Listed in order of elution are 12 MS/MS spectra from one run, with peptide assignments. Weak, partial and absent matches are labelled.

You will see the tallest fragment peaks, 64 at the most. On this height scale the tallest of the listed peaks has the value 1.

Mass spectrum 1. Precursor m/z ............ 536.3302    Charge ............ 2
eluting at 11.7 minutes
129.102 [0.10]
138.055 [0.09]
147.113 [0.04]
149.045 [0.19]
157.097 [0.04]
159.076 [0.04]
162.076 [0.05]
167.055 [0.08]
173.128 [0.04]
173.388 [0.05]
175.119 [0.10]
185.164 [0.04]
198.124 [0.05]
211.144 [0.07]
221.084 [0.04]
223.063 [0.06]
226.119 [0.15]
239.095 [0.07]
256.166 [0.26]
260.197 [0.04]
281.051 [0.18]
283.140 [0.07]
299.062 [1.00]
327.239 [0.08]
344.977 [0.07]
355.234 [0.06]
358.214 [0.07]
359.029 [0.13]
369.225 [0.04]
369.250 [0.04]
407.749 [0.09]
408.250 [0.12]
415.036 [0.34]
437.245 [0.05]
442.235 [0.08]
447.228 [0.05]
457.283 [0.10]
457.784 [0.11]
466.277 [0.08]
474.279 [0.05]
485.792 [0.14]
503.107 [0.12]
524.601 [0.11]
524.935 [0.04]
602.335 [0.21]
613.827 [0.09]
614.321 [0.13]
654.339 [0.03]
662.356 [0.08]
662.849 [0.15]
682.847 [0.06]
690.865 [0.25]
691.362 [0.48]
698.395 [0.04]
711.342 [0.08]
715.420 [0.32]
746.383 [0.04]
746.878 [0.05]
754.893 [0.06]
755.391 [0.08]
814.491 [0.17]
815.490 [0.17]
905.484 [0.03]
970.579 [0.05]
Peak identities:
y1: 175.119
y4: 474.279
y5: 602.335
y6: 715.420
y6++: 358.214
y7: 814.491
y7++: 407.749
y8++: 457.283
y9: 970.579
y9++: 485.792
b2: 157.097
b3: 256.166
b4: 355.234
y6-NH3: 698.395
a2: 129.102
a4: 327.239
internal-GVVI: 369.250
y7++ iso1: 408.250
y8++ iso1: 457.784
y7 iso1: 815.490
What it could be: {"VGVVIQNGKR via the M+2 peak": "99%"}
Modifications: none
Intensity explained: 31%
Backbone bonds with an ion: 7 of 9
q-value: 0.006
Precursor neutral mass: 1070.646 Da (M+2 peak)

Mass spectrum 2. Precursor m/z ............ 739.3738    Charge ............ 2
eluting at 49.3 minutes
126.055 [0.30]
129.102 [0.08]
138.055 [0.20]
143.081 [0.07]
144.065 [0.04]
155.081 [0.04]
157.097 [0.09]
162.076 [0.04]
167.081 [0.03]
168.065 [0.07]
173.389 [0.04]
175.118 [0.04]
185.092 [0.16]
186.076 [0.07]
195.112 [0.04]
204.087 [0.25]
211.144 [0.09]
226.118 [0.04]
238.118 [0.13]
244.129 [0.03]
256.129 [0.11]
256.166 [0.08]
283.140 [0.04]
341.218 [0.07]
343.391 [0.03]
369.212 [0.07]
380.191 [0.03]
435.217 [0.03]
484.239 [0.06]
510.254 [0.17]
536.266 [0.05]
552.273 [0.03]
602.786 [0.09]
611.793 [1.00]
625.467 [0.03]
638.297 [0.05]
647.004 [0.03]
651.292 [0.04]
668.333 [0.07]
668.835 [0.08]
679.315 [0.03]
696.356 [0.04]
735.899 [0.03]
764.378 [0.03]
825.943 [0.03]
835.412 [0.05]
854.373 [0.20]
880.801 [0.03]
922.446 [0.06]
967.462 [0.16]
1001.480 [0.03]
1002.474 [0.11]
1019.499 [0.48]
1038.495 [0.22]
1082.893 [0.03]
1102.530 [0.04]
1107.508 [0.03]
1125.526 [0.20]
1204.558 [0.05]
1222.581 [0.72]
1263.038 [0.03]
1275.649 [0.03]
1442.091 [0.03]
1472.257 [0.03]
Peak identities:
y4: 435.217
y5: 536.266
y6: 651.292
y7: 764.378
y8: 835.412
y9: 1125.526
y10: 1222.581
y10++: 611.793
y11++: 668.333
b2: 143.081
b3: 256.166
y1-H2O: 129.102
y9-H2O: 1107.508
y10-H2O: 1204.558
y10-H2O++: 602.786
b6-H2O: 696.356
y11++ iso1: 668.835
What it could be: {"AAIPS[+203.0794]ALDTNSSK": "60%", "AAIPSALDTN[+203.0794]SSK": "15%"}
Too few site-determining ions to place the modification firmly.
Precursor neutral mass: 1476.733 Da

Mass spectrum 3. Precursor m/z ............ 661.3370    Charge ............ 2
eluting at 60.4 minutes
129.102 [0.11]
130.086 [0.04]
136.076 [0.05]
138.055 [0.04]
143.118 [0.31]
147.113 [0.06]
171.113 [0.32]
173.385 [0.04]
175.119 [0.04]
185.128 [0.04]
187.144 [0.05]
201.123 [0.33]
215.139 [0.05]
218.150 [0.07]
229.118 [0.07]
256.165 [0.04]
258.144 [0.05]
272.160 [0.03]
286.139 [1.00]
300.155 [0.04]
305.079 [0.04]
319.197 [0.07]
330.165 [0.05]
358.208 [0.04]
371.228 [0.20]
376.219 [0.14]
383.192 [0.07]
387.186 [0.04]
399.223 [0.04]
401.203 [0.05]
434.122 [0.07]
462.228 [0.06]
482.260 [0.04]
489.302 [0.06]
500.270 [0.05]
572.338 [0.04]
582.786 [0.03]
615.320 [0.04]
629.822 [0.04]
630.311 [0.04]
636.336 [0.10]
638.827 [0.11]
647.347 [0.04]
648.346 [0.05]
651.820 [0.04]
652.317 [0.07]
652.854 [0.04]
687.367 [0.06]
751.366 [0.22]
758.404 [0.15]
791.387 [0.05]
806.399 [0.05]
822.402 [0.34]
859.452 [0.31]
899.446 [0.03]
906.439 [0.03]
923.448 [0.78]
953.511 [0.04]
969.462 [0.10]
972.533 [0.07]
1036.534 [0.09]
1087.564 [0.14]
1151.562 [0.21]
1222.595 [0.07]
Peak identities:
y1: 147.113
y2: 218.150
y9: 1036.534
y10: 1151.562
y11: 1222.595
b2: 171.113
b3: 286.139
y1-H2O: 129.102
y1-NH3: 130.086
y2-NH3: 201.123
a2: 143.118
a3: 258.144
internal-VEA: 300.155
What it could be: {"VADVEAM[+31.9898]VEKAK": "40%"}
Precursor neutral mass: 1320.659 Da

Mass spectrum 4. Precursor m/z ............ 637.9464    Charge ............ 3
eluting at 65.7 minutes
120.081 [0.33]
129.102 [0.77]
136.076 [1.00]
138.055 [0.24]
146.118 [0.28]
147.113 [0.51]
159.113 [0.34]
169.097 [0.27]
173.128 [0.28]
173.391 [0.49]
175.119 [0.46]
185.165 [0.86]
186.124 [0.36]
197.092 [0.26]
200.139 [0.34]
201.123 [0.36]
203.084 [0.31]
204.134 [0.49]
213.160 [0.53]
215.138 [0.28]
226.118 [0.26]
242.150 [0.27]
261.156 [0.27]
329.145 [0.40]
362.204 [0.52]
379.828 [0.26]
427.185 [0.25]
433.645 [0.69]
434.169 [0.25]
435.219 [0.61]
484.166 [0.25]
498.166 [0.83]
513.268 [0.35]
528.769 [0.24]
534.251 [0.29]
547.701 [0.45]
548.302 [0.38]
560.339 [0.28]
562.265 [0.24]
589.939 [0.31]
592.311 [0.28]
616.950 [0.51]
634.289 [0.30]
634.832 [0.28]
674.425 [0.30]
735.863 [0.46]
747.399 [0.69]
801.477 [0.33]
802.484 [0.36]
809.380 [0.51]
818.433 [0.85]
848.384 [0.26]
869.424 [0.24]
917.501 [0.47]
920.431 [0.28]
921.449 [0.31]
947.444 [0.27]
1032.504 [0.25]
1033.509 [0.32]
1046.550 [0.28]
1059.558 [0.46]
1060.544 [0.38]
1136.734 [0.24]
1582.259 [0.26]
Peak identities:
y1: 147.113
y2: 204.134
y5: 435.219
y6: 548.302
y8: 747.399
y9: 818.433
y10: 917.501
y11: 1046.550
y12++: 592.311
y15++: 735.863
y16++: 809.380
b7++: 433.645
b8++: 498.166
b9++: 547.701
y1-H2O: 129.102
y2-H2O: 186.124
internal-VAA: 242.150
What it could be: {"M[+31.9898]MM[+15.9949]DTAHEVAAQISGSGK": "60%", "MM[+31.9898]M[+15.9949]DTAHEVAAQISGSGK": "25%"}
Too few site-determining ions to place the modification firmly.
Precursor neutral mass: 1910.817 Da

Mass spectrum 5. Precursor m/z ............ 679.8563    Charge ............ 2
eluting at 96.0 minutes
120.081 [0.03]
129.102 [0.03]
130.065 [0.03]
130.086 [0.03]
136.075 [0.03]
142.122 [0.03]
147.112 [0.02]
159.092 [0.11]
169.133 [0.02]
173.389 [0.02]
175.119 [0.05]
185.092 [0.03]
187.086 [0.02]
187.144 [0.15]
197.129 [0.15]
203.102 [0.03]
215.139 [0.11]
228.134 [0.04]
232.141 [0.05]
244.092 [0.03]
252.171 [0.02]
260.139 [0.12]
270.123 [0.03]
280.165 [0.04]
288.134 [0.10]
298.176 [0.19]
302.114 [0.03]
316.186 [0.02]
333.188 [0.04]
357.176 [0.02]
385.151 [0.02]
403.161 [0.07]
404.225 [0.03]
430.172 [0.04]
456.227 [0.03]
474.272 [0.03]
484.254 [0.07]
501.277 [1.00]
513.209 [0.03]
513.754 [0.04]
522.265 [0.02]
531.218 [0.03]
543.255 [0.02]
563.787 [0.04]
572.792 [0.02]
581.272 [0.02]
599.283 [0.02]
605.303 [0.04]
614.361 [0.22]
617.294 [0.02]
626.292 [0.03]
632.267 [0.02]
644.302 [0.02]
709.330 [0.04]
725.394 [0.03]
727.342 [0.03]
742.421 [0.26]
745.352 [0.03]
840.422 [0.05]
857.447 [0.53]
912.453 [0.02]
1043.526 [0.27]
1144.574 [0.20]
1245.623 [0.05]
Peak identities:
y1: 175.119
y2: 232.141
y3: 333.188
y4: 404.225
y5: 501.277
y6: 614.361
y7: 742.421
y8: 857.447
y9: 1043.526
y9++: 522.265
y10: 1144.574
y10++: 572.792
y11: 1245.623
b2: 215.139
b3: 316.186
b5: 617.294
b6: 745.352
y7-NH3: 725.394
y9-NH3++: 513.754
y10-H2O++: 563.787
b2-H2O: 197.129
b3-H2O: 298.176
b4-H2O: 484.254
b5-H2O: 599.283
b6-H2O: 727.342
b7-H2O: 840.422
a2: 187.144
internal-TT-H2O: 185.092
internal-TT: 203.102
internal-N[+0.9840]Q: 244.092
internal-TW-CO: 260.139
internal-TW-H2O: 270.123
internal-TW: 288.134
internal-WN[+0.9840]: 302.114
internal-N[+0.9840]QL: 357.176
internal-TWN[+0.9840]-H2O: 385.151
internal-TWN[+0.9840]: 403.161
internal-WN[+0.9840]Q: 430.172
internal-TWN[+0.9840]Q: 531.218
internal-WN[+0.9840]QL: 543.255
immonium W: 159.092
What it could be: {"ITTWN[+0.9840]QLPATGR": "99%"}
Modifications: deamidation on N5
Intensity explained: 87%
Backbone bonds with an ion: 11 of 11
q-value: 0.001
Precursor neutral mass: 1357.698 Da

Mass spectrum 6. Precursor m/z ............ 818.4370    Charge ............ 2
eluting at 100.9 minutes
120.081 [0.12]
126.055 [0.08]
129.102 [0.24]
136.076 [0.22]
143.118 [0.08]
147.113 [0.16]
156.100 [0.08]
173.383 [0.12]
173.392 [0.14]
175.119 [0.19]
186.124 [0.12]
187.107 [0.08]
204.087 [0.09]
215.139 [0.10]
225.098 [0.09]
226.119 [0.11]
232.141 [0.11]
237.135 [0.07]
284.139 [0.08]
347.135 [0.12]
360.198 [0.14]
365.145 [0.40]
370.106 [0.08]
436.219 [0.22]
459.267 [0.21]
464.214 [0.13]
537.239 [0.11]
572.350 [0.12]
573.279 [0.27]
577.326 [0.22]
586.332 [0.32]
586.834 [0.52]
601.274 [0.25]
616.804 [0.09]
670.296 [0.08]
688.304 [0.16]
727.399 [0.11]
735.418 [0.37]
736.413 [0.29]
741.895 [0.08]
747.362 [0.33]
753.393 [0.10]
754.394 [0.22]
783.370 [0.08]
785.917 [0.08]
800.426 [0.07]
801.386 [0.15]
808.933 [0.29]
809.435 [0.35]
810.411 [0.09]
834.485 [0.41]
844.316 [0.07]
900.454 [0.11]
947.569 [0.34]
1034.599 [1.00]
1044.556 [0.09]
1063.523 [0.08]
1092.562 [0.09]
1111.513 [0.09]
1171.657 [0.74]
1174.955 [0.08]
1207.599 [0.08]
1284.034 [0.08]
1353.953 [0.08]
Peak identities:
y1: 175.119
y2: 232.141
y3: 360.198
y4: 459.267
y5: 572.350
y6: 735.418
y7: 834.485
y8: 947.569
y9: 1034.599
y10: 1171.657
y10++: 586.332
b3: 365.145
b4: 464.214
b5: 601.274
b6: 688.304
b7: 801.386
b8: 900.454
b9: 1063.523
y10-H2O++: 577.326
y13-H2O++: 727.399
b3-H2O: 347.135
b6-H2O: 670.296
b7-H2O: 783.370
a4: 436.219
a5: 573.279
prec-H2O++: 808.933
internal-HS: 225.098
internal-VH: 237.135
immonium Y: 136.076
y10++ iso1: 586.834
prec-H2O++ iso1: 809.435
What it could be: {"YSNVHSLVYIVQGR via the M+1 peak": "99%"}
Modifications: none
Intensity explained: 68%
Backbone bonds with an ion: 11 of 13
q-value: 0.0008
Precursor neutral mass: 1634.859 Da (M+1 peak)

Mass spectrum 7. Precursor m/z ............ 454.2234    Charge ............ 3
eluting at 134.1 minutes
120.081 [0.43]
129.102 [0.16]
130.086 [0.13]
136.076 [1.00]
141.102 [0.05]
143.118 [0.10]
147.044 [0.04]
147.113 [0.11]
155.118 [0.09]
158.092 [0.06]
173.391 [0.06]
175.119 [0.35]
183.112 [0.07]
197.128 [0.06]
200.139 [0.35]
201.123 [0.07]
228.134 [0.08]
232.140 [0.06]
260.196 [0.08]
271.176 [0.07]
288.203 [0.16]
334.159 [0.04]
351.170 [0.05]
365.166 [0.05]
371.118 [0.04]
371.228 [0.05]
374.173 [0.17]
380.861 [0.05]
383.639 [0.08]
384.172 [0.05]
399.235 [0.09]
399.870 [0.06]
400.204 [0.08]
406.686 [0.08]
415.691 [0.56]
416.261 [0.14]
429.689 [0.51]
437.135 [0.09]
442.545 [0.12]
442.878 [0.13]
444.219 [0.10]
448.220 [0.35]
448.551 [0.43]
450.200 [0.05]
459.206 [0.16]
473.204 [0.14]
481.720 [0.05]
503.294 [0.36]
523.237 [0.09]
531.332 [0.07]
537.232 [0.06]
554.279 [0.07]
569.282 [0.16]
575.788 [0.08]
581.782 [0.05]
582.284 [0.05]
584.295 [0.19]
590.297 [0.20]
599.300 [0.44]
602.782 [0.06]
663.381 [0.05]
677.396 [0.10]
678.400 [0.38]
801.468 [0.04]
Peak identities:
y1: 175.119
y2: 288.203
y3: 416.261
y4: 503.294
y6++: 384.172
y9+++: 380.861
y10++: 599.300
y10+++: 399.870
y1-NH3: 158.092
y2-NH3: 271.176
y3-NH3: 399.235
y10-H2O++: 590.297
prec-H2O+++: 448.220
prec-NH3+++: 448.551
immonium F: 120.081
immonium Y: 136.076
y10+++ iso1: 400.204
What it could be: {"YGFLLPESQIR with a calcium ion in place of two protons (+37.947 Da) (unlocalised)": "90%"}
Precursor neutral mass: 1359.648 Da

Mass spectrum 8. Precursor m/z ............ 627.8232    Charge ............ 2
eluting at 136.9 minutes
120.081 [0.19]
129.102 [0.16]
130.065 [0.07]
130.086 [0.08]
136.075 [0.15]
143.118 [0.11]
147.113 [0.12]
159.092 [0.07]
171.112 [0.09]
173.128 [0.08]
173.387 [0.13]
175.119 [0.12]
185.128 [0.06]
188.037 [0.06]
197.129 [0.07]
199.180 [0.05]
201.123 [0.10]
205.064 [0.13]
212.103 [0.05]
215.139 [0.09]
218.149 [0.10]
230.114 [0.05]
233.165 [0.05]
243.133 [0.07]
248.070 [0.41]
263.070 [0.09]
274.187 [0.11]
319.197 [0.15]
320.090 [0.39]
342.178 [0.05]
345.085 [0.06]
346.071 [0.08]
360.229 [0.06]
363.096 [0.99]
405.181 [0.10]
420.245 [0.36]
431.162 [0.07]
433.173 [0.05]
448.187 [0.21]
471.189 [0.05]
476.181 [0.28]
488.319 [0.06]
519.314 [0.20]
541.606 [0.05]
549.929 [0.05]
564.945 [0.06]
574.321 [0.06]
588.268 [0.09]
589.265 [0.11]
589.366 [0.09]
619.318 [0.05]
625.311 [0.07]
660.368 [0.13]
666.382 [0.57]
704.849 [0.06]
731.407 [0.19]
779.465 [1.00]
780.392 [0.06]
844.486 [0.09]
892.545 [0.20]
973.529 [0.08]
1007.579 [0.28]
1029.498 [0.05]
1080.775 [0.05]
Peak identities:
y1: 147.113
y2: 218.149
y3: 319.197
y4: 420.245
y5: 519.314
y6: 666.382
y7: 779.465
y8: 892.545
y9: 1007.579
b2: 248.070
b3: 363.096
b4: 476.181
b5: 589.265
y1-H2O: 129.102
y1-NH3: 130.086
y2-NH3: 201.123
b3-H2O: 345.085
a4: 448.187
internal-M[+15.9949]D: 263.070
internal-IFV: 360.229
immonium F: 120.081
What it could be: {"[+43.0058]-GM[+15.9949]DIIFVTTAK": "85%"}
Modifications: carbamylation on the N-terminus and oxidation on M2
Intensity explained: 61%
Backbone bonds with an ion: 9 of 10
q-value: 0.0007
Precursor neutral mass: 1253.632 Da

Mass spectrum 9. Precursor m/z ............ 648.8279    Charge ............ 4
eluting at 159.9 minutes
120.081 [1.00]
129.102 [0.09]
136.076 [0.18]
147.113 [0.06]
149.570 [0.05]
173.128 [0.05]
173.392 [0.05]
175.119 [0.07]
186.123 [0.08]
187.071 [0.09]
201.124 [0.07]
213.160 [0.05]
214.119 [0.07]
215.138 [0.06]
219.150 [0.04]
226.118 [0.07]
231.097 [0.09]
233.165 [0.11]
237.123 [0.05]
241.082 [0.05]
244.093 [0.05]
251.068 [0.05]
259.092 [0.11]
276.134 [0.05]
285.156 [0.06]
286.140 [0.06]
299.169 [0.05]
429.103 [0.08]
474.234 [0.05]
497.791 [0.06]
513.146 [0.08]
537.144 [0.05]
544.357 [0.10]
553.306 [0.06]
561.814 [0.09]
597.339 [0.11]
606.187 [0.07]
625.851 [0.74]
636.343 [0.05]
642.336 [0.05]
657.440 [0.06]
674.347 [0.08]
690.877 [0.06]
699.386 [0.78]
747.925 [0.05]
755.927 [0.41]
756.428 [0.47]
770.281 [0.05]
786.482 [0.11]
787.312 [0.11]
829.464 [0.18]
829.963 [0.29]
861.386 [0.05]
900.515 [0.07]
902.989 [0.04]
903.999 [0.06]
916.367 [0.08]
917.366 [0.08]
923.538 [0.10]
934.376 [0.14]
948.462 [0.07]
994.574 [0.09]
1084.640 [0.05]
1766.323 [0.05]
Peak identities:
y1: 147.113
y5: 544.357
y6: 657.440
y7: 786.482
y8: 923.538
y9: 994.574
y9++: 497.791
y10++: 561.814
y11++: 597.339
y12++: 625.851
y13++: 699.386
y14++: 755.927
y15++: 829.464
y15+++: 553.306
y16++: 902.989
b2: 259.092
b7: 787.312
b8: 934.376
y1-H2O: 129.102
y13-NH3++: 690.877
b2-H2O: 241.082
b7-NH3: 770.281
b8-H2O: 916.367
a2: 231.097
internal-GE: 187.071
internal-EN: 244.093
internal-FGA: 276.134
internal-EVG: 286.140
immonium F: 120.081
y14++ iso1: 756.428
y15++ iso1: 829.963
b8-H2O iso1: 917.366
What it could be: {"EEVGEENFFLFGAQAHEIAGLRK via the M+1 peak": "99%"}
Modifications: none
Intensity explained: 74%
Backbone bonds with an ion: 14 of 22
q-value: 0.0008
Precursor neutral mass: 2591.282 Da (M+1 peak)

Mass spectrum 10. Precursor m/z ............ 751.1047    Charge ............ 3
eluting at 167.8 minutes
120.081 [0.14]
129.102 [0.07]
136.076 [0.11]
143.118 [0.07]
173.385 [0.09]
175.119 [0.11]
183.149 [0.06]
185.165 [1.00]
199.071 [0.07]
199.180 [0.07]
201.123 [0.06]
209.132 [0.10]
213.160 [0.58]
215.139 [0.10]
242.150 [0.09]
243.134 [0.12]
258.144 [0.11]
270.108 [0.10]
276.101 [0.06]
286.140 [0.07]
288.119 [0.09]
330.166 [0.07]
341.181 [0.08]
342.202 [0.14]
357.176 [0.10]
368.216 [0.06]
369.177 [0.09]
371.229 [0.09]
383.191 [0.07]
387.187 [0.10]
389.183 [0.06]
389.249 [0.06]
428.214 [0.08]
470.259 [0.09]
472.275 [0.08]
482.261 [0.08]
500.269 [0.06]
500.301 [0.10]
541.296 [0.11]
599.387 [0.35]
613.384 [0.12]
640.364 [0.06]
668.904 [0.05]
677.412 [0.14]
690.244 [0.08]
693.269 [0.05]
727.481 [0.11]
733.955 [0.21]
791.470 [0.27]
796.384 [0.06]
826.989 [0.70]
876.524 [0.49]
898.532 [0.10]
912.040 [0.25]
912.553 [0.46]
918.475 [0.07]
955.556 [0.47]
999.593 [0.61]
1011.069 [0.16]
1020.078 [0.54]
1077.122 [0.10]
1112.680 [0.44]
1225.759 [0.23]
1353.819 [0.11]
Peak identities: none made
What it could be: no reliable match
Precursor neutral mass: 2250.292 Da

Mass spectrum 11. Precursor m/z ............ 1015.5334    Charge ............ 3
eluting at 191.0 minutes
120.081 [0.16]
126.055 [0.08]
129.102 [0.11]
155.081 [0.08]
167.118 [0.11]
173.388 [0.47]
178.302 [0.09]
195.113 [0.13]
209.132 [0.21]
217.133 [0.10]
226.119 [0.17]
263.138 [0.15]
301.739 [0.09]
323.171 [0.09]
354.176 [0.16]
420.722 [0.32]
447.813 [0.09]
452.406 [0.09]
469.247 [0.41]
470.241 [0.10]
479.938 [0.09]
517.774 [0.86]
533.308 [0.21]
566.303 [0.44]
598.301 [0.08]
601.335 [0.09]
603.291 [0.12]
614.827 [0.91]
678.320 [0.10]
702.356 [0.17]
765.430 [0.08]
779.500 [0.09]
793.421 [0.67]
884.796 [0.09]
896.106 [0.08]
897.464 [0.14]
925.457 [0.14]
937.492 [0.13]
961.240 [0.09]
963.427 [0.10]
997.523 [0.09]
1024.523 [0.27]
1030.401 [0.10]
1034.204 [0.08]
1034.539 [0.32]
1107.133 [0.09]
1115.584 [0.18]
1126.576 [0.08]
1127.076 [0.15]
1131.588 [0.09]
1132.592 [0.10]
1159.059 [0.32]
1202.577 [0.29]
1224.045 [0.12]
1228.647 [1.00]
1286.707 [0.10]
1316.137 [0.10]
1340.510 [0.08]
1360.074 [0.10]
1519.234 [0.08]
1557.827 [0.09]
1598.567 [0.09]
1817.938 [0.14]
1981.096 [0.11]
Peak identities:
y8++: 420.722
y9: 937.492
y9++: 469.247
y10: 1034.539
y10++: 517.774
y11: 1131.588
y11++: 566.303
y12: 1228.647
y12++: 614.827
y22++: 1126.576
b8: 793.421
b11: 1115.584
a8: 765.430
internal-PG: 155.081
internal-PP-CO: 167.118
internal-PP: 195.113
internal-PQ: 226.119
internal-PPQ: 323.171
internal-PQPF: 470.241
internal-PPGPLA: 533.308
internal-PFGPGF: 603.291
immonium F: 120.081
y22++ iso1: 1127.076
y11 iso1: 1132.592
What it could be: {"PYPPGPLAPPQPFGPGFVPPPPPPPYGPGR": "60%"}
Precursor neutral mass: 3043.578 Da

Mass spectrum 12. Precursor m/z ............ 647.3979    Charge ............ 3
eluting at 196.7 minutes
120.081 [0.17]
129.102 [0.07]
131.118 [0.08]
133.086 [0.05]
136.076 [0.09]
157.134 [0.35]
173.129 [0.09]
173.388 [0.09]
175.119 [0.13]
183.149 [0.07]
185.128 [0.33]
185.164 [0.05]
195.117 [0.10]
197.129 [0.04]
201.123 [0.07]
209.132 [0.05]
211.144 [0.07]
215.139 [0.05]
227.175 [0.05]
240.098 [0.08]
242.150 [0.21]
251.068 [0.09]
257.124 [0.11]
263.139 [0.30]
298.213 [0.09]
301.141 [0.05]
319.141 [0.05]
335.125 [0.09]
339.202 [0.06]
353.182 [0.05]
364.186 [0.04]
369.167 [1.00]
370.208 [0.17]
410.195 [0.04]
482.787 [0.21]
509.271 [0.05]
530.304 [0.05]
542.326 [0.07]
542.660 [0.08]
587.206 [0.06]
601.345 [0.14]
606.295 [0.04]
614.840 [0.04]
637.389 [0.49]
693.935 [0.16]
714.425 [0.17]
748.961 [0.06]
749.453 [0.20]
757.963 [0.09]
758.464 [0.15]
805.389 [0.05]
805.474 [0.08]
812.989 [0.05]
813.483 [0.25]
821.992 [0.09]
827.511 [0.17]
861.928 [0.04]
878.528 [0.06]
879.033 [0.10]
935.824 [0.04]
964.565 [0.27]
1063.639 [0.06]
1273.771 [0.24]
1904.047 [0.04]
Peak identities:
y1: 175.119
y4: 530.304
y5: 601.345
y6: 714.425
y7: 827.511
y8: 964.565
y8++: 482.787
y9: 1063.639
y11: 1273.771
y11++: 637.389
y12++: 693.935
y13++: 757.963
y14++: 821.992
y15++: 878.528
b2: 185.128
b3: 298.213
y13-NH3++: 749.453
y14-NH3++: 813.483
a2: 157.134
internal-LP-CO: 183.149
internal-LP: 211.144
internal-LL: 227.175
internal-LQ: 242.150
internal-QQ: 257.124
internal-QLP: 339.202
internal-LQQ: 370.208
y13++ iso1: 758.464
y15++ iso1: 879.033
What it could be: {"ALLQQLPLVHLLAQNIR": "99%"}
Modifications: none
Intensity explained: 57%
Backbone bonds with an ion: 12 of 16
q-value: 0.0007
Precursor neutral mass: 1939.172 Da

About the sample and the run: Label-free metaproteomics of stool microbes from healthy volunteers and ulcerative colitis patients, run in parallel with 16S rRNA sequencing, to find proteins differing between the groups. A subset of samples was also enriched with a biotinylated fluorophosphonate probe to profile active serine hydrolases. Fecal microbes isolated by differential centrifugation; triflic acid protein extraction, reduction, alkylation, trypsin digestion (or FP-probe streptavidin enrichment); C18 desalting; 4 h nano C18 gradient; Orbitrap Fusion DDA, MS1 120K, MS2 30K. Protein cleavage by trypsin. Fragment spectra were generated by HCD and measured on Orbitrap Fusion.